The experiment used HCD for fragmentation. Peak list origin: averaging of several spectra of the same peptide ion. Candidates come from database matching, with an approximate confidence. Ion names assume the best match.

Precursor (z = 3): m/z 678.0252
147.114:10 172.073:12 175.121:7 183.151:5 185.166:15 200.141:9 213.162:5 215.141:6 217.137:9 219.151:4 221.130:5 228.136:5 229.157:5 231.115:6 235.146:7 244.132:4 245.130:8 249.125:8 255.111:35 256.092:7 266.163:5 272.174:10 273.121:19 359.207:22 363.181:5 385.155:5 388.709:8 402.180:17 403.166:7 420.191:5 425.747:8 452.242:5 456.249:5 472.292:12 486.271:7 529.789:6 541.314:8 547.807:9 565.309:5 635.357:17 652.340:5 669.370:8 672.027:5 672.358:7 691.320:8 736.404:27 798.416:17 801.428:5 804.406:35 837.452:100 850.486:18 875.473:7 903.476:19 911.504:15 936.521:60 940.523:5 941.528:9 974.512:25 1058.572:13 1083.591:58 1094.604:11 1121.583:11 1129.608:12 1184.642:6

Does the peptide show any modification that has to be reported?
None to report.

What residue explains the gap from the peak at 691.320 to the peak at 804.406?
Taking the difference yields 113.086, in agreement with leucine or isoleucine (L/I), residue mass 113.084.

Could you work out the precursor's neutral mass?
2031.054 Da = 3 × (m/z − 1.00728).

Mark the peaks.
147.114 is y1, 541.314 is y4, 669.370 is y5, 798.416 is y6, 911.504 is y7, 1058.572 is y8, 529.789 is y8++, 1129.608 is y9, 565.309 is y9++, 691.320 is b6, 804.406 is b7, 903.476 is b8, 452.242 is b8++, 974.512 is b9, 1121.583 is b10, 652.340 is y5-NH3, 875.473 is a8, 672.027 is p-H2O+++, 672.358 is p-NH3+++

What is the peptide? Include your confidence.
ANYRDALVAFLEQHKEK
Certainty: 0.99

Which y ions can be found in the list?
y1, y4, y5, y6, y7, y8 and y9.

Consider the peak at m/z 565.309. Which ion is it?
That peak, m/z 565.309, is y9++: the last 9 residues (AFLEQHKEK), charge 2+.

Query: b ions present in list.
b6, b7, b8, b9 and b10.

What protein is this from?
Histidine--tRNA ligase (hisS, P60906), residues 175 to 191.